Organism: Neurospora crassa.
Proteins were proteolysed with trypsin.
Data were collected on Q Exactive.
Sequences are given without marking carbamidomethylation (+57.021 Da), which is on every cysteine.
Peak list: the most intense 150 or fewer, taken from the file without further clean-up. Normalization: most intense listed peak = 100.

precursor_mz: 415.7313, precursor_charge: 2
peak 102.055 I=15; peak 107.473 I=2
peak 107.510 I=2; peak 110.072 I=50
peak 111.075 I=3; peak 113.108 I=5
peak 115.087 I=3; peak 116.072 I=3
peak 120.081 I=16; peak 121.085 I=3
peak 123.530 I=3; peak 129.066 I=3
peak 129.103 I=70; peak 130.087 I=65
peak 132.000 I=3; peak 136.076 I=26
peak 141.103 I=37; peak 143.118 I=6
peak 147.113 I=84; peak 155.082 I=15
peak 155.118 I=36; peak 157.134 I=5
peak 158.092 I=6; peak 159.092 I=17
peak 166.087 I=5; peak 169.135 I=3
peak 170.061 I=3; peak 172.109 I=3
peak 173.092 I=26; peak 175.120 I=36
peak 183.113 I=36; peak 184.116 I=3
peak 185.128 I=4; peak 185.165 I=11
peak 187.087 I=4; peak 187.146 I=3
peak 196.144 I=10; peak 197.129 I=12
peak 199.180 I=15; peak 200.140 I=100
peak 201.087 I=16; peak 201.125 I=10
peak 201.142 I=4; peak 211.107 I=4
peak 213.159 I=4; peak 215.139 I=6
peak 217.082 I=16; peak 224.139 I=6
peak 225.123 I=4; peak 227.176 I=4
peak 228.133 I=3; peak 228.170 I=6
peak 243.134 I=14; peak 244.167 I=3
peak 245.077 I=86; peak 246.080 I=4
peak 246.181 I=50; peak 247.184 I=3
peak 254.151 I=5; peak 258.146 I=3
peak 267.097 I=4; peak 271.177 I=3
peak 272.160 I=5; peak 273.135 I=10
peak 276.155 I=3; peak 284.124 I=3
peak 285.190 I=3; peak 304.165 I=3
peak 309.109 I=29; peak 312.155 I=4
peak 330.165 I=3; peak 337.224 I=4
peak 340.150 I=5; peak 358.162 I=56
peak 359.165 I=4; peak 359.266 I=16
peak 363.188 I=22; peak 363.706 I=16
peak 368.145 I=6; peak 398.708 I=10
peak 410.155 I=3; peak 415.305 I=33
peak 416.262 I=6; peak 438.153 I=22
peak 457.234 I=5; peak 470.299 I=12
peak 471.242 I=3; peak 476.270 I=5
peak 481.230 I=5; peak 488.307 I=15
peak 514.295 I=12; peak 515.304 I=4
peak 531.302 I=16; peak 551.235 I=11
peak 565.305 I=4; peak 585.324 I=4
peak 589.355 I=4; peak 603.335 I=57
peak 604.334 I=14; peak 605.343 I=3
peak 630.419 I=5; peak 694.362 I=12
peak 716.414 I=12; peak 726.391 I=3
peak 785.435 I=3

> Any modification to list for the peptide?
No reportable modification.

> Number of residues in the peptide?
It contains 7 residues.

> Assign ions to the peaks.
147.11,y1 +K
246.18,y2 +V
359.27,y3 +L
488.31,y4 +E
603.34,y5 +D
716.41,y6 +I
228.13,b2 +NI
129.10,y1-H2O
130.09,y1-NH3
228.17,y2-H2O
470.30,y4-H2O
585.32,y5-H2O
211.11,b2-NH3
200.14,a2
340.15,int IDE-H2O
358.16,int IDE
471.24,int IDEL
102.06,immonium E
201.14,a2 13C
247.18,y2 13C
359.17,int IDE 13C
604.33,y5 13C
605.34,y5 13C2

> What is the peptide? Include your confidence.
  NIDELVK (0.90)

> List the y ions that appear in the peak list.
y1, y2, y3, y4, y5 and y6.

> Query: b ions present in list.
b2.

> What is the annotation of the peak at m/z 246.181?
The signal at m/z 246.181 corresponds to y2, namely the last 2 residues (VK), charge 1+.